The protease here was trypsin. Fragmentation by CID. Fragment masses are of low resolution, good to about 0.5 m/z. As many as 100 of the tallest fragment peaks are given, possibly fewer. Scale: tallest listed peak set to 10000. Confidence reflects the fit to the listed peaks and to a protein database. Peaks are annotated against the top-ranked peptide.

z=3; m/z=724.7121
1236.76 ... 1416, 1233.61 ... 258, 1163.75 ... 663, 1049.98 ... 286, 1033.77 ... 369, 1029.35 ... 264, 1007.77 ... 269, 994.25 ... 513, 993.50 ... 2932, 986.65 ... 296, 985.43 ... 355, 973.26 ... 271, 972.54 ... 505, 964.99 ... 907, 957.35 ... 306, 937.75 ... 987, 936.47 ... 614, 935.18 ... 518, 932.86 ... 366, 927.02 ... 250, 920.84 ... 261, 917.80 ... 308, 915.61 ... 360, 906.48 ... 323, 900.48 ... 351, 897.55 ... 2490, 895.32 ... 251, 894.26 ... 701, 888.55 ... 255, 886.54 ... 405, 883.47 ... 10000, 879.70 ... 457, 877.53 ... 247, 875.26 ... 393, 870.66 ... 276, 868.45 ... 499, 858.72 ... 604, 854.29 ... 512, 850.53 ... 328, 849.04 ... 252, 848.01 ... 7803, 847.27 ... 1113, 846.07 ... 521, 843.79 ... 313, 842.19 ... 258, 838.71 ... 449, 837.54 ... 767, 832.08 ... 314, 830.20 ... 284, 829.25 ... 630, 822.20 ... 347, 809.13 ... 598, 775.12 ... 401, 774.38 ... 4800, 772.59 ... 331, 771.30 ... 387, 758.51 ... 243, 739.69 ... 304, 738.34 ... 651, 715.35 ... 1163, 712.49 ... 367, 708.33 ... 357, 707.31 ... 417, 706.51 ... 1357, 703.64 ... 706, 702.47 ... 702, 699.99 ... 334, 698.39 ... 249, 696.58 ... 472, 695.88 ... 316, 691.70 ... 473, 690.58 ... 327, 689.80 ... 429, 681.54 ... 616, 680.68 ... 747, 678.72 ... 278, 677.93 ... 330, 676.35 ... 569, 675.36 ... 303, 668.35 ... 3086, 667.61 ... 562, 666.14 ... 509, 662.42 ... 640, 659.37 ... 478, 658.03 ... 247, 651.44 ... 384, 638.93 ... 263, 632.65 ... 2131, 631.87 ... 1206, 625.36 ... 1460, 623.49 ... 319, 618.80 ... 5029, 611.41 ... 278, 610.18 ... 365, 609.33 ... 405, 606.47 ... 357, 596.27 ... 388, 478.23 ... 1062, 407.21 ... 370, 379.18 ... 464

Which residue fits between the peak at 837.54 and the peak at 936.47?
The gap comes to 98.93. The residue that fits is valine (V), residue mass 99.07.

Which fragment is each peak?
b4 = 407.21 | b5 = 478.23 | y11²⁺ = 618.80 | b6 = 625.36 | y12²⁺ = 668.35 | b7 = 738.34 | y14²⁺ = 774.38 | b8 = 837.54 | b8+i = 838.71 | y15²⁺ = 848.01 | y16²⁺ = 883.47 | b9 = 936.47 | y17²⁺ = 964.99 | y18²⁺ = 993.50 | y11 = 1236.76

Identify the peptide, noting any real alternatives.
DAGYAFLVVPSNIFTGEHVK[Label:13C(6)15N(2)]
Reliability: 99%

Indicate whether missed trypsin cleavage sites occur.
There are none.

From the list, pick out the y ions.
y11, y12, y14, y15, y16, y17 and y18.

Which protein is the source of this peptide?
Uncharacterized protein (NWMN_1606, A0A0H3KH13), residues 216 to 235.

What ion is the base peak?
m/z 883.47 is identified as y16²⁺, representing the last 16 residues (AFLVVPSNIFTGEHVK), charge 2+.